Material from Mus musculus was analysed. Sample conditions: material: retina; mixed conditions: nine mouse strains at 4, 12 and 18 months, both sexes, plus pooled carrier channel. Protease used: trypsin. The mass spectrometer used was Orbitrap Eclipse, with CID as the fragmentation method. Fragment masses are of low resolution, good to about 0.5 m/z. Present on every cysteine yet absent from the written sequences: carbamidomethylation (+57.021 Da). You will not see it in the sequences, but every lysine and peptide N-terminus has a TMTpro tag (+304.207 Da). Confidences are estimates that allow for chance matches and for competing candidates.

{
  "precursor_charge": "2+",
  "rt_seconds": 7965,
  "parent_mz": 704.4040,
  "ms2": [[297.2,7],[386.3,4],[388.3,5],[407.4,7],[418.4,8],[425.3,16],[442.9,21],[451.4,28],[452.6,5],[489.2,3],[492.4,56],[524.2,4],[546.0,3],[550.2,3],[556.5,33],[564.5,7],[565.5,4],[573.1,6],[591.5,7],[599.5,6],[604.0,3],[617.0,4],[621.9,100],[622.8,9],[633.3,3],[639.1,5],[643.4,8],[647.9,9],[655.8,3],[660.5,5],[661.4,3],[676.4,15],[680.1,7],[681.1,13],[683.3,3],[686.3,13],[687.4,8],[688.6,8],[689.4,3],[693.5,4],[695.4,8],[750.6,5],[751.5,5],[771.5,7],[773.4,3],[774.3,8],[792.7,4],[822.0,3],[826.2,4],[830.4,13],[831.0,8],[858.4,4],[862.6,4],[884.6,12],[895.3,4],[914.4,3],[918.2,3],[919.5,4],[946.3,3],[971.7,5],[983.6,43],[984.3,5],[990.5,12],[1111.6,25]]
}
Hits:
- LAGPQLVQMF, 0.99
PTMs: only the fixed ones
Calculated mass: 1406.7916 Da
Matched intensity: 24%
Bonds covered: 7 of 9
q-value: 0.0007
Source protein: 26S proteasome regulatory subunit 6A (Psmc3, O88685)
Protein positions: 254-263
Organism: Mus musculus
Neutral mass: 1406.793 Da
Fragment assignments: y2 at 297.2, b1 at 418.4, y3 at 425.3, b2 at 489.2, y4 at 524.2, b4 at 643.4, precursor-H2O++ at 695.4, b5 at 771.5, b6 at 884.6, y8 at 919.5, b7 at 983.6, y9 at 990.5, b8 at 1111.6